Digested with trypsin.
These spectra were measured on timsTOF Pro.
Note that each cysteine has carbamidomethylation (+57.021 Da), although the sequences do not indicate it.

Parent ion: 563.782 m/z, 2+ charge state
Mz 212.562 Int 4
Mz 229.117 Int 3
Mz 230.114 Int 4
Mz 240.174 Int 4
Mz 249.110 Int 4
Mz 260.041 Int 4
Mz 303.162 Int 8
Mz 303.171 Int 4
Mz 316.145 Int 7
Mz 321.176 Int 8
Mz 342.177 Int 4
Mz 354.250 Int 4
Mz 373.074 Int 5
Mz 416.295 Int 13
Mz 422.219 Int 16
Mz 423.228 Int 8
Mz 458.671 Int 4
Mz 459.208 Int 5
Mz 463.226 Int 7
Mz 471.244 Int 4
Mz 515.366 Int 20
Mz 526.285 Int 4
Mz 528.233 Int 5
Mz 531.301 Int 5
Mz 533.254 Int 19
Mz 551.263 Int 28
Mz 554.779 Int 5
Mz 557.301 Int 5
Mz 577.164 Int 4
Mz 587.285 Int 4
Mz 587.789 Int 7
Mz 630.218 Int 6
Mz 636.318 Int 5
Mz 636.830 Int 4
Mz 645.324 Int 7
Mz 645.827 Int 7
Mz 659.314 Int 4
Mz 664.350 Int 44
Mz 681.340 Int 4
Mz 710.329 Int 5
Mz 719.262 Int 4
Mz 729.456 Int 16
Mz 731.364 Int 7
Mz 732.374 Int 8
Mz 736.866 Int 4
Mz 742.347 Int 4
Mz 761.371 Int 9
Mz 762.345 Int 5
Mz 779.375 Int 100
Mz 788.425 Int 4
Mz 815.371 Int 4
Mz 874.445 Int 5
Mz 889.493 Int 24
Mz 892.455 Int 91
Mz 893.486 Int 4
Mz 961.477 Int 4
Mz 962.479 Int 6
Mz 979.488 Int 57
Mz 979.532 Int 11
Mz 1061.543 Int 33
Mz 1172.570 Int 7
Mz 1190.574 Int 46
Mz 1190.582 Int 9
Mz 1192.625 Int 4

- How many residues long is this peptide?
  Peptide length = 10 residues.

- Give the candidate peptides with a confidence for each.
  FSIDLETSSK
Reliability: 99%

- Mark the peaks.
  m/z 229.117: int ID
m/z 303.162: y3-H2O
m/z 321.176: y3
m/z 422.219: y4
m/z 459.208: int DLET
m/z 471.244: int IDLE
m/z 533.254: y5-H2O
m/z 551.263: y5
m/z 554.779: precursor-H2O^2
m/z 664.350: y6
m/z 761.371: y7-H2O
m/z 762.345: y7-NH3
m/z 779.375: y7
m/z 874.445: y8-H2O
m/z 892.455: y8
m/z 961.477: y9-H2O
m/z 979.488: y9
Another precursor seems to contribute: ILTAVEGDCDVVLKR, 3+, precursor 563.30. Ions: y3 416.295, y4 515.366, y6 729.456, y7 889.493, y10 1190.574